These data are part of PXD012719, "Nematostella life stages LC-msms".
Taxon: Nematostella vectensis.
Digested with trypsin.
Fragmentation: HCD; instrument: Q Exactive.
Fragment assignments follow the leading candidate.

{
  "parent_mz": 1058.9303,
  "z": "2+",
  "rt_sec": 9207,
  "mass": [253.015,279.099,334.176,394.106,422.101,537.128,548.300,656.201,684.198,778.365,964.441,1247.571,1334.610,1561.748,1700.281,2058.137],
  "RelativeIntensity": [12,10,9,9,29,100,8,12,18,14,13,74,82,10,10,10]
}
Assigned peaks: y6 548.300, y8 +DD 778.365, y9 +W 964.441, y11 +PW 1247.571, y12 +S 1334.610, b3 +C(pyrocam)DY 422.101, b4 +D 537.128, b5 +F 684.198, a3 394.106, a5 656.201, int(DY) 279.099, int(FVS) 334.176
Rank 1: C(pyrocam)DYDFVSPWWDDVSSGAK - 40%
Measured neutral mass: 2115.846 Da